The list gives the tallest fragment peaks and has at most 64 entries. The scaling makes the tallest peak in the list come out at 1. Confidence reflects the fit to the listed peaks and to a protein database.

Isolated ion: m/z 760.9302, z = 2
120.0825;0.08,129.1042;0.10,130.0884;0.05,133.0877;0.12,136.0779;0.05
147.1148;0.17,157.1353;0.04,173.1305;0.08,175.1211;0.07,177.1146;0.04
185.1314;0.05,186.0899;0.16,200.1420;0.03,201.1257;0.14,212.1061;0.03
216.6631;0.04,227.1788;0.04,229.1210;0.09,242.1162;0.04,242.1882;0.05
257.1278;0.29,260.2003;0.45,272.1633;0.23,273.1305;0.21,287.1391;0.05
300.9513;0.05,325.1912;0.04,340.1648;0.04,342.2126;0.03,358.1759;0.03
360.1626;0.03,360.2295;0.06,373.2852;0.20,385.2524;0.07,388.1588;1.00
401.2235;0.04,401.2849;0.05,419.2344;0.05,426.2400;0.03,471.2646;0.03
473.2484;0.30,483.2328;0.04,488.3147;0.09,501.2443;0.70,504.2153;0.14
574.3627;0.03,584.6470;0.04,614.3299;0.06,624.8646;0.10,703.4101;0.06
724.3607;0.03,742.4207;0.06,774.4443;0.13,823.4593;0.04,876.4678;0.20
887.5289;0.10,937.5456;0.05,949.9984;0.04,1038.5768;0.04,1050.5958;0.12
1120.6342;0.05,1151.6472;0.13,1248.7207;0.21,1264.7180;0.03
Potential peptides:
1. ANALTYIAETLNVK, 0.99
Molecular formula: C68H113N17O22; Monoisotopic mass: 1519.8246 Da; Error: +14.0 ppm; Intensity explained: 21%; Measured neutral mass: 1519.846 Da
Fragment annotation:
120.0825;0.08 <unassigned>,129.1042;0.10 <y(1)-H2O>,130.0884;0.05 <y(1)-NH3>,133.0877;0.12 <unassigned>,136.0779;0.05 <imm. Y>
147.1148;0.17 <y(1)>,157.1353;0.04 <unassigned>,173.1305;0.08 <unassigned>,175.1211;0.07 <unassigned>,177.1146;0.04 <unassigned>
185.1314;0.05 <unassigned>,186.0899;0.16 <b(2)>,200.1420;0.03 <unassigned>,201.1257;0.14 <unassigned>,212.1061;0.03 <unassigned>
216.6631;0.04 <unassigned>,227.1788;0.04 <unassigned>,229.1210;0.09 <unassigned>,242.1162;0.04 <unassigned>,242.1882;0.05 <unassigned>
257.1278;0.29 <b(3)>,260.2003;0.45 <unassigned>,272.1633;0.23 <unassigned>,273.1305;0.21 <unassigned>,287.1391;0.05 <unassigned>
300.9513;0.05 <unassigned>,325.1912;0.04 <unassigned>,340.1648;0.04 <unassigned>,342.2126;0.03 <unassigned>,358.1759;0.03 <unassigned>
360.1626;0.03 <unassigned>,360.2295;0.06 <y(3)>,373.2852;0.20 <unassigned>,385.2524;0.07 <unassigned>,388.1588;1.00 <unassigned>
401.2235;0.04 <unassigned>,401.2849;0.05 <unassigned>,419.2344;0.05 <unassigned>,426.2400;0.03 <unassigned>,471.2646;0.03 <b(5)>
473.2484;0.30 <unassigned>,483.2328;0.04 <unassigned>,488.3147;0.09 <unassigned>,501.2443;0.70 <unassigned>,504.2153;0.14 <unassigned>
574.3627;0.03 <y(5)>,584.6470;0.04 <unassigned>,614.3299;0.06 <unassigned>,624.8646;0.10 <unassigned>,703.4101;0.06 <y(6)>
724.3607;0.03 <unassigned>,742.4207;0.06 <unassigned>,774.4443;0.13 <y(7)>,823.4593;0.04 <unassigned>,876.4678;0.20 <unassigned>
887.5289;0.10 <y(8)>,937.5456;0.05 <unassigned>,949.9984;0.04 <unassigned>,1038.5768;0.04 <unassigned>,1050.5958;0.12 <y(9)>
1120.6342;0.05 <unassigned>,1151.6472;0.13 <y(10)>,1248.7207;0.21 <unassigned>,1264.7180;0.03 <unassigned>
Probably co-isolated: SIALFPGSFDPLTNGHLDIIR (3+, m/z 761.75): y(1) 175.1211, b(2) 201.1257, b(3) 272.1633, b(4) 385.2524, y(9) 1038.5768, y(11) 1248.7207

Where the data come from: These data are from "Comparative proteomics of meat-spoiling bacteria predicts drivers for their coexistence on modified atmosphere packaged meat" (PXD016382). The sample: material: bacterial cells; medium: meat simulation medium; time: exponential growth phase. For digestion, trypsin was used. Tandem mass spectra were obtained on Q Exactive HF-X by means of HCD fragmentation.